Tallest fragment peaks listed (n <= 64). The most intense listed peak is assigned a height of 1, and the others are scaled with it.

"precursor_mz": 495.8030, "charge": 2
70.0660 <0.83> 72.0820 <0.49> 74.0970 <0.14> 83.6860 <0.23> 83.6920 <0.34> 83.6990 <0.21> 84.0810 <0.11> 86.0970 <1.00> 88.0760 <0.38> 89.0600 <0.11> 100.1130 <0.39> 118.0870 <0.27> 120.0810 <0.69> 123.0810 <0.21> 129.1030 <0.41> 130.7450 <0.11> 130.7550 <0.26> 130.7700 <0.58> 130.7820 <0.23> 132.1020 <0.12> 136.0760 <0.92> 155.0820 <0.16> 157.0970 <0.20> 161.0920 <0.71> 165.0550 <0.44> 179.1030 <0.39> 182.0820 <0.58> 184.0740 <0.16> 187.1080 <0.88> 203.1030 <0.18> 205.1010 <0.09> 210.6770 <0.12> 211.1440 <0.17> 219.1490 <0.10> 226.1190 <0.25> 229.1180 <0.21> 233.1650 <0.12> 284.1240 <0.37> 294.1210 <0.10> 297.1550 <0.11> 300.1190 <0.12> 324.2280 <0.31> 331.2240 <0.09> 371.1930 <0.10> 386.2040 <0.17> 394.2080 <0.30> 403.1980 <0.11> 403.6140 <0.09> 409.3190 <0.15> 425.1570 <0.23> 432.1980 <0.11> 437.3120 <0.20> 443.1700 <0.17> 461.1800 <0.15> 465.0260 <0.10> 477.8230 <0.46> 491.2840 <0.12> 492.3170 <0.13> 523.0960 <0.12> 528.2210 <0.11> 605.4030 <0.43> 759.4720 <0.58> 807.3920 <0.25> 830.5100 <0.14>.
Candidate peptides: {"LPLLPAPGAAA": "99%"}
Formula: C47H79N11O12 | Matched intensity: 30% | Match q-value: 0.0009 | Species: Homo sapiens | Order not shown by the fragments: L1-P2, P5-A6, P7-G8
Assignments: 70.0660 is imm. P | 86.0970 is imm. L/I | 161.0920 is y2 | 211.1440 is b2 | 226.1190 is internal-APG | 297.1550 is internal-APGA | 324.2280 is b3 | 386.2040 is y5 | 394.2080 is internal-PAPGA | 409.3190 is a4 | 437.3120 is b4 | 492.3170 is internal-PLLPA | 605.4030 is b6 | 759.4720 is b8 | 830.5100 is b9

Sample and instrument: Source species: Homo sapiens. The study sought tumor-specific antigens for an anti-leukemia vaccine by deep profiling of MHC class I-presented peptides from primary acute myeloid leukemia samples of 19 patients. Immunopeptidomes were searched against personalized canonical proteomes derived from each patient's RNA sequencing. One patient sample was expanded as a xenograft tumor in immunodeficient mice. Undigested sample; no protease applied. Instrument for these spectra: Q Exactive HF.